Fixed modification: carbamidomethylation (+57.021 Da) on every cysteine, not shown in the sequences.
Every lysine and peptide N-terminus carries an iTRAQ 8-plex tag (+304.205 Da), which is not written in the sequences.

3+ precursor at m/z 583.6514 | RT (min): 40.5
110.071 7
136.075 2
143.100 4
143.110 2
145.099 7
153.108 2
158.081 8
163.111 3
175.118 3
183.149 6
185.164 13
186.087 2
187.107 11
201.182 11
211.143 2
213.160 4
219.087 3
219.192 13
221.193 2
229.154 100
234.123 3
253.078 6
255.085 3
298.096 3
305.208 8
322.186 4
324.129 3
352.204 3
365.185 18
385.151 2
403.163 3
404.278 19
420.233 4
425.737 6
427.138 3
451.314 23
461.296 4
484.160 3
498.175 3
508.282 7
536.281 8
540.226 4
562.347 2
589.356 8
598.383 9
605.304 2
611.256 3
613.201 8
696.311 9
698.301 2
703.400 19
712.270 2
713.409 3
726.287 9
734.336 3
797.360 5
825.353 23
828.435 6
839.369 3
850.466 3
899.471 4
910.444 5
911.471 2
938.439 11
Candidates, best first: {"VGQNFADDFK": 0.99}
Mods: only the fixed ones; Calculated mass: 1747.9355 Da; Mass error: -1.8 ppm; Protein: Protein disulfide-isomerase (C7M84_004883, A0A423TJ95); Species: Penaeus vannamei; Measured neutral mass: 1747.932 Da; Order taken from the database: none
Assigned peaks: 305.21 is intact tag, 404.28 is b1, 451.31 is y1, 461.30 is b2, 589.36 is b3, 598.38 is y2, 703.40 is b4, 713.41 is y3, 828.44 is y4, 850.47 is b5, 899.47 is y5

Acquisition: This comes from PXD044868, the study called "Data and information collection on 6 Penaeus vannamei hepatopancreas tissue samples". The origin of the sample is Penaeus vannamei. Conditions of this sample: material: hepatopancreas; treatment: white spot syndrome virus infection; time: 12 h post infection. Proteolysis was carried out with trypsin. Acquisition instrument: Q Exactive HF.